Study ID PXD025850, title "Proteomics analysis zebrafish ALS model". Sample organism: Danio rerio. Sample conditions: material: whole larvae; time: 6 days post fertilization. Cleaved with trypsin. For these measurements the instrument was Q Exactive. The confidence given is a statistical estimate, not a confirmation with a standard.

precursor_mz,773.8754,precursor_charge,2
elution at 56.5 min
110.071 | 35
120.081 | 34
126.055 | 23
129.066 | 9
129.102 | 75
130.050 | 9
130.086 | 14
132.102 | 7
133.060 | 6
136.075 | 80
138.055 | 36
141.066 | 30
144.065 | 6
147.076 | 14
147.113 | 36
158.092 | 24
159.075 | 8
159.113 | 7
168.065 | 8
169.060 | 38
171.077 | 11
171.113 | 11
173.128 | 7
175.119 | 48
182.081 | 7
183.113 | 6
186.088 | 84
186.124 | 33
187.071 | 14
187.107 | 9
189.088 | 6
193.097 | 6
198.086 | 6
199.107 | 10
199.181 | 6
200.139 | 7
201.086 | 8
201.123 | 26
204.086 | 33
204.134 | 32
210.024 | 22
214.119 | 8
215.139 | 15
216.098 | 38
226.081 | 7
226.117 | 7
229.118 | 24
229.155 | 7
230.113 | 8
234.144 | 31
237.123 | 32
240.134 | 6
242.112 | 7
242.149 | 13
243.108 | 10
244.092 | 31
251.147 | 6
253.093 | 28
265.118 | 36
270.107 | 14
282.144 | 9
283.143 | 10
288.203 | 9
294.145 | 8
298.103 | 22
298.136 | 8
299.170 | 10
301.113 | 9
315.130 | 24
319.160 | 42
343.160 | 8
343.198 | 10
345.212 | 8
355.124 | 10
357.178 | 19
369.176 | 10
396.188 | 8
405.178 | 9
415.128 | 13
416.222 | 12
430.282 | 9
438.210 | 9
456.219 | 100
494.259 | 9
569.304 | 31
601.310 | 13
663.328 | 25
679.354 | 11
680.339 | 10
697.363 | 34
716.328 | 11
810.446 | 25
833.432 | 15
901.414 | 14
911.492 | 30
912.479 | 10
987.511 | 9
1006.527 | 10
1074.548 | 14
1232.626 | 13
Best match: ANEGTYTIQIHDGK
Confidence: very high
Other possibilities: none close
Elemental formula: C66H103N19O24
Calculated monoisotopic mass: 1545.7423 Da
Precursor error: -3.9 ppm
Explained intensity: 45%
Bonds covered: 11 of 13
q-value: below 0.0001
Source protein: Myomesin 2a (myom2a, E7EYE1)
Residues: 1059-1072
Taxon: Danio rerio
Observed mass: 1545.736 Da
Peak annotations:
- imm(H), 110.071
- y1-18, 129.102
- y1-17, 130.086
- imm(Y), 136.075
- y1, 147.113
- a2, 158.092
- b2-17, 169.060
- b2, 186.088
- y2-18, 186.124
- y2-17, 187.107
- y2, 204.134
- b3-17, 298.103
- int NEG, 301.113
- b3, 315.130
- y3, 319.160
- int TIQ, 343.198
- b4-17, 355.124
- y4-18, 438.210
- y4, 456.219
- y5, 569.304
- y6-18, 679.354
- y6-17, 680.339
- y6, 697.363
- y7, 810.446
- y8, 911.492
- y9, 1074.548
- y11, 1232.626